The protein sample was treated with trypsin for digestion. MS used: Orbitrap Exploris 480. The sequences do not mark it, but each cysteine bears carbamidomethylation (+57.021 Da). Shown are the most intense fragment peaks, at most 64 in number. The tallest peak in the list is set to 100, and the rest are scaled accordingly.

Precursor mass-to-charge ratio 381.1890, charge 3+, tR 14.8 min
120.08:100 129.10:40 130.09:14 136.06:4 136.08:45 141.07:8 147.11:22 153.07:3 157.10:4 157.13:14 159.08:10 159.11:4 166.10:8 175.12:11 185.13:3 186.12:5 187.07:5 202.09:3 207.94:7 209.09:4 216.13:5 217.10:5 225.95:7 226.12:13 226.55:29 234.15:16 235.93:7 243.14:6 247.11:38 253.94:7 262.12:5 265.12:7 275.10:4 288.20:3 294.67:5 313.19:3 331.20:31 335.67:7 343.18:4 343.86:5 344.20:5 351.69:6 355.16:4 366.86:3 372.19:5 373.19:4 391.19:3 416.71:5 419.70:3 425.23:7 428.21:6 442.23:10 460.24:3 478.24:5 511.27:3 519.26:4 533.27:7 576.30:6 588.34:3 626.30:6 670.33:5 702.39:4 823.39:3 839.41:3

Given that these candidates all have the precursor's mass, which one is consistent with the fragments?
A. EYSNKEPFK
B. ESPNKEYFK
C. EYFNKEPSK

The answer is EYFNKEPSK, option C. Matching the b and y ions to the spectrum gives 2 for A, 1 for B and 10 for C.

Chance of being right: 0.99
Identified fragments: 120.08 -> imm(F); 129.10 -> y1-H2O; 130.09 -> y1-NH3; 136.08 -> imm(Y); 147.11 -> y1; 157.10 -> y3-H2O++; 166.10 -> y3++; 216.13 -> y2-H2O; 234.15 -> y2; 243.14 -> NK internal; 262.12 -> FN internal; 265.12 -> a2; 275.10 -> b2-H2O; 294.67 -> y5++; 313.19 -> y3-H2O; 331.20 -> y3; 343.18 -> y6-NH3++; 351.69 -> y6++; 372.19 -> NKE internal; 416.71 -> y7-NH3++; 425.23 -> y7++; 442.23 -> y4-H2O; 460.24 -> y4; 519.26 -> FNKE internal; 588.34 -> y5; 702.39 -> y6